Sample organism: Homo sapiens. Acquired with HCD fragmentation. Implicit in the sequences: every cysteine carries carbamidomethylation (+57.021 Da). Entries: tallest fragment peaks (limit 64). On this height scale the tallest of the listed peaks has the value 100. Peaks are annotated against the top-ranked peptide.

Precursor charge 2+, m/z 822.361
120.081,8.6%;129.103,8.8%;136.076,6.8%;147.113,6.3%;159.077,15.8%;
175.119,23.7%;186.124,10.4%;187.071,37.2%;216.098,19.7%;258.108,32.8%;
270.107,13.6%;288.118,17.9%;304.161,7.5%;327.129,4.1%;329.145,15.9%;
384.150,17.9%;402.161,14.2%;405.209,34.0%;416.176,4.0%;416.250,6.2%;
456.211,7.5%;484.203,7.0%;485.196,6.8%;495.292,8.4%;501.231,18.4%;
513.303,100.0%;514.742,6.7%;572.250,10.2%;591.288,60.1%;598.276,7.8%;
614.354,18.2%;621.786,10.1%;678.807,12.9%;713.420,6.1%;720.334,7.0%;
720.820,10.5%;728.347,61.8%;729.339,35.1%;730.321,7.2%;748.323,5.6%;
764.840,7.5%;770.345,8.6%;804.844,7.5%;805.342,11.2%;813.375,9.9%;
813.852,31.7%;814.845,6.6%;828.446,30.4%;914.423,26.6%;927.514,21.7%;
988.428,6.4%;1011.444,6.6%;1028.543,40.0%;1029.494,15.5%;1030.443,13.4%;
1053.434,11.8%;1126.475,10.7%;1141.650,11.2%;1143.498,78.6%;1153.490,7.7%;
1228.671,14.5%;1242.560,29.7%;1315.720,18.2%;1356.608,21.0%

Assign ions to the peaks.
159.077 is a2; 175.119 is y1; 187.071 is b2; 216.098 is internal-TN; 270.107 is b3-18; 288.118 is b3; 304.161 is y2; 329.145 is internal-NVN(deam); 384.150 is b4-18; 402.161 is b4; 405.209 is y3; 484.203 is b5-17; 501.231 is b5; 514.742 is y7^2; 572.250 is y8^2; 591.288 is y4; 621.786 is y9^2; 678.807 is y10^2; 720.820 is y11-17^2; 728.347 is y5; 729.339 is y11^2; 813.852 is precursor-17^2; 914.423 is y6; 1011.444 is y7-17; 1053.434 is b9; 1126.475 is y8-17; 1143.498 is y8; 1242.560 is y9; 1356.608 is y10

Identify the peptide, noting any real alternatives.
DATNVN(deam)NWHWTER (0.85); else DATNVNN(deam)WHWTER (0.10)
Too few site-determining ions to place the modification firmly.